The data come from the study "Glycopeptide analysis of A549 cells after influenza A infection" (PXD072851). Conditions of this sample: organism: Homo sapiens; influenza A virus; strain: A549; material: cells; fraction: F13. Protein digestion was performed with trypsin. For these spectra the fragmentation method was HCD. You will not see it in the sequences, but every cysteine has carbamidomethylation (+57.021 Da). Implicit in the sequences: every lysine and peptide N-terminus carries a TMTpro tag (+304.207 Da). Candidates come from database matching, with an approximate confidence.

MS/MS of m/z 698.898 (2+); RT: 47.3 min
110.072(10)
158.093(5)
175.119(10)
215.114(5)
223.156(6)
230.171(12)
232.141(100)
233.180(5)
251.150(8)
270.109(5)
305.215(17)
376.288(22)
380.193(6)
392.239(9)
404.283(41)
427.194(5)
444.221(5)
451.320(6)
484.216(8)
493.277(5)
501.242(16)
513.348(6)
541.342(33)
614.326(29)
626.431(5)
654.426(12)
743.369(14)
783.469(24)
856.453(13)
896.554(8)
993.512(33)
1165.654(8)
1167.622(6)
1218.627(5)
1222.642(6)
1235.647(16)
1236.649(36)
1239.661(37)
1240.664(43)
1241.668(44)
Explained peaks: 175.12: y1, 232.14: y2, 444.22: y4, 501.24: y5, 614.33: y6, 743.37: y7, 856.45: y8, 993.51: y9, 404.28: b1, 541.34: b2, 654.43: b3, 783.47: b4, 896.55: b5, 1165.65: b8, 158.09: y1-NH3, 215.11: y2-NH3, 427.19: y4-NH3, 484.22: y5-NH3, 376.29: a1, 513.35: a2, 626.43: a3, 223.16: HI-CO internal, 251.15: HI internal, 270.11: GPD internal, 380.19: HIE internal, 493.28: HIEI internal, 110.07: imm(H), 305.22: cleaved tag
Best hit: VHIEIGPDGR
Conf.: firm, 99%
Calculated monoisotopic mass: 1395.7795 Da
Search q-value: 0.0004
Measured neutral mass: 1395.781 Da